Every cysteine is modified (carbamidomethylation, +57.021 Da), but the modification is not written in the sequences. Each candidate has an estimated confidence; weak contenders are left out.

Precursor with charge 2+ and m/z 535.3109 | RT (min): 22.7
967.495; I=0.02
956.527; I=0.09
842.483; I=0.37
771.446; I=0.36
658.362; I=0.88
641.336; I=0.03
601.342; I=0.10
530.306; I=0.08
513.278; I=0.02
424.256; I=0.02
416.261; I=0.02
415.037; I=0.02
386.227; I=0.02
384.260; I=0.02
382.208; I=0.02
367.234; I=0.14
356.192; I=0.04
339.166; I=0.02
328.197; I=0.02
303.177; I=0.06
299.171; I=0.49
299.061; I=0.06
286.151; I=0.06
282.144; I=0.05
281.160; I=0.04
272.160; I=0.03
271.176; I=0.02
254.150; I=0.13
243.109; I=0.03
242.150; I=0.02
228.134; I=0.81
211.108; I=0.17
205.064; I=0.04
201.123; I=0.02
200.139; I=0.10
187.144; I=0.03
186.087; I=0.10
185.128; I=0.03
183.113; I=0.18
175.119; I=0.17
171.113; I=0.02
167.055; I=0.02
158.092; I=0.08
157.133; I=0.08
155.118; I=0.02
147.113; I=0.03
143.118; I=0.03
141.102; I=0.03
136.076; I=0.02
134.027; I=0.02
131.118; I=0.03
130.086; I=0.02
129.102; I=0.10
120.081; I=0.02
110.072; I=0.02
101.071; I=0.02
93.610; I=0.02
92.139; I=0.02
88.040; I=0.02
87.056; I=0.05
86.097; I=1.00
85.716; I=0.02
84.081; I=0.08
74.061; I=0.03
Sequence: LNALGANIQR [very strong, 99%]
Mods: none
Theoretical neutral mass: 1068.6040 Da
Explained intensity: 81%
Source protein: UDP-N-acetylglucosamine 1-carboxyvinyltransferase (murA, A3DIN6)
Stretches of unproven order: none
Annotated peaks:
967.495; I=0.02 = ?
956.527; I=0.09 = y9
842.483; I=0.37 = y8
771.446; I=0.36 = y7
658.362; I=0.88 = y6
641.336; I=0.03 = y6-17
601.342; I=0.10 = y5
530.306; I=0.08 = y4
513.278; I=0.02 = y4-17
424.256; I=0.02 = ?
416.261; I=0.02 = y3
415.037; I=0.02 = ?
386.227; I=0.02 = y7^2+
384.260; I=0.02 = ?
382.208; I=0.02 = ?
367.234; I=0.14 = ?
356.192; I=0.04 = internal-NIQ
339.166; I=0.02 = ?
328.197; I=0.02 = ?
303.177; I=0.06 = y2
299.171; I=0.49 = b3
299.061; I=0.06 = ?
286.151; I=0.06 = y2-17
282.144; I=0.05 = b3-17
281.160; I=0.04 = b3-18
272.160; I=0.03 = ?
271.176; I=0.02 = a3
254.150; I=0.13 = ?
243.109; I=0.03 = internal-GAN
242.150; I=0.02 = internal-IQ
228.134; I=0.81 = b2
211.108; I=0.17 = b2-17
205.064; I=0.04 = ?
201.123; I=0.02 = ?
200.139; I=0.10 = a2
187.144; I=0.03 = ?
186.087; I=0.10 = internal-NA
185.128; I=0.03 = internal-AL
183.113; I=0.18 = ?
175.119; I=0.17 = y1
171.113; I=0.02 = internal-LG
167.055; I=0.02 = ?
158.092; I=0.08 = y1-17
157.133; I=0.08 = internal-AL-28
155.118; I=0.02 = ?
147.113; I=0.03 = ?
143.118; I=0.03 = internal-LG-28
141.102; I=0.03 = ?
136.076; I=0.02 = ?
134.027; I=0.02 = ?
131.118; I=0.03 = ?
130.086; I=0.02 = ?
129.102; I=0.10 = ?
120.081; I=0.02 = ?
110.072; I=0.02 = ?
101.071; I=0.02 = immonium Q
93.610; I=0.02 = ?
92.139; I=0.02 = ?
88.040; I=0.02 = ?
87.056; I=0.05 = immonium N
86.097; I=1.00 = immonium L/I
85.716; I=0.02 = ?
84.081; I=0.08 = ?
74.061; I=0.03 = ?

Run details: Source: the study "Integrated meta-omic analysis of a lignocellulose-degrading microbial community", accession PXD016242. Sample conditions: organism: SEM1b microbial consortium (Ruminiclostridium thermocellum, Coprothermobacter proteolyticus, Methanothermobacter thermautotrophicus and others); material: cells from culture; medium: spruce cellulose medium; time: 23 h. The sample was digested using trypsin. Acquisition details: instrument Q Exactive, fragmentation HCD.